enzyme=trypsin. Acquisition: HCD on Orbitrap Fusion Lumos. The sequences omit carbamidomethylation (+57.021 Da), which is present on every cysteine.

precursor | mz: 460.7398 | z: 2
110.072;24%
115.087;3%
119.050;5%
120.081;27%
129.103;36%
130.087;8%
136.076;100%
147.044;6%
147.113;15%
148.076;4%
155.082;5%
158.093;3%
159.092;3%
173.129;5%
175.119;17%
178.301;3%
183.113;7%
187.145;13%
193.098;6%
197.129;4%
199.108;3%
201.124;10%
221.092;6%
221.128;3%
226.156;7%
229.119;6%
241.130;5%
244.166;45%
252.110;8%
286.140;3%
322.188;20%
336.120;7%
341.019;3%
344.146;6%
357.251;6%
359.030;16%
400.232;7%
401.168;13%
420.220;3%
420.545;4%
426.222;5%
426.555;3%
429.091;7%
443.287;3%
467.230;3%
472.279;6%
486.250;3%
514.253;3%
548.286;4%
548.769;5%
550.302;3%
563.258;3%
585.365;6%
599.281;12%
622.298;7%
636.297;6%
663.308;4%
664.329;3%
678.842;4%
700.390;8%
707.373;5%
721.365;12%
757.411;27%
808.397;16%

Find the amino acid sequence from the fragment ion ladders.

For the precursor at m/z 460.7398 in charge state 2+, the neutral mass is 919.465 Da.

y ions: C-terminus first, starting mass water plus a proton (19.018):
y1 147.113: +128.095 = K
y2 244.166: +97.053 = P
y3 357.251: +113.085 = L/I
y4 472.279: +115.028 = D
y5 585.365: +113.086 = L/I
y6 700.390: +115.025 = D
y7 757.411: +57.021 = G
The whole peptide (MH+) lies 163.06 above the last y ion, matching Y

b series read N-terminus first; origin at a proton (1.007):
b2 221.092: +220.085 = maybe G + Y; order not shown
b3 336.120: +115.028 = D

The peptide matched here is YGDIDLPK; its mass is calculated as 919.465 Da. These steps cannot tell L from I.

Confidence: 99%
Labelled peaks:
ion	m/z
y1-H2O	129.103
y1-NH3	130.087
immonium Y	136.076
y1	147.113
a2	193.098
b2	221.092
y2-H2O	226.156
y2	244.166
int. GDI	286.140
b3	336.120
int. DID	344.146
y3	357.251
int. GDID	401.168
y4	472.279
y5	585.365
y6	700.390
y7	757.411